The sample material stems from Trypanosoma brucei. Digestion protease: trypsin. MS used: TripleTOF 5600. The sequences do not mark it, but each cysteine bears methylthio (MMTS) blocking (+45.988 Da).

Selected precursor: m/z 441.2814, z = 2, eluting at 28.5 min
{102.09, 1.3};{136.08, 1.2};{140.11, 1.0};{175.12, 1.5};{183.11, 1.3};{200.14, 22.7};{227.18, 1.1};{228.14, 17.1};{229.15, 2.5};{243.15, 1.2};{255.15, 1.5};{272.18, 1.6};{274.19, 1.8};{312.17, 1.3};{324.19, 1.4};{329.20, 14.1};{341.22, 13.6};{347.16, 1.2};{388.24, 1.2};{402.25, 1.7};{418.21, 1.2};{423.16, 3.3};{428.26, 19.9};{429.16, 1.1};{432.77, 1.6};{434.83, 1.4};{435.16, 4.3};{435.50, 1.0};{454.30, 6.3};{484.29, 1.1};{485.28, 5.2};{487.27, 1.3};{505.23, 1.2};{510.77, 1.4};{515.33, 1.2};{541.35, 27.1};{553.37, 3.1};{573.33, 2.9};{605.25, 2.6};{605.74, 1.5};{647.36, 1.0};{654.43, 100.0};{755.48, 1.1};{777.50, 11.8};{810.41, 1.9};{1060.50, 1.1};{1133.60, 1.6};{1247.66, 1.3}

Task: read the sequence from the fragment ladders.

The 2+ precursor ion, m/z 441.2814, has neutral mass 880.548 Da.

y ions read from the C-terminal end; the starting point is water plus a proton (19.018):
y1 175.12: +156.10 = R
y2 272.18: +97.06 = P
y3 329.20: +57.02 = G
y4 428.26: +99.06 = V
y5 541.35: +113.09 = L/I
y6 654.43: +113.08 = L/I
Spacing between the final y ion and MH+: 227.13 = a gap, perhaps A + R, or L/I + N, or Q + V

b series | from N-terminus | start H+ (1.007):
b2 228.14: +227.13 = a gap, perhaps A + R, or L/I + N, or Q + V
b3 341.22: +113.08 = L/I
b4 454.30: +113.08 = L/I
b5 553.37: +99.07 = V
Last b ion to whole peptide (MH+, less water): 310.17 = an unassigned stretch

Together the steps give [227.13]LLVGPR, with each open stretch written as its mass. Mass does not tell L from I, so L stands for either.

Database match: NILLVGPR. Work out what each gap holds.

- NI: calculated 227.127, observed 227.13
Total: 880.549 Da calculated, 880.548 Da from the precursor.

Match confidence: firm
Fragment assignments: 175.12: y1, 200.14: a2, 227.18: int IL, 228.14: b2, 255.15: y2-NH3, 272.18: y2, 312.17: y3-NH3, 324.19: b3-NH3, 329.20: y3, 341.22: b3, 428.26: y4, 432.77: p-NH3^2+, 454.30: b4, 541.35: y5, 553.37: b5, 654.43: y6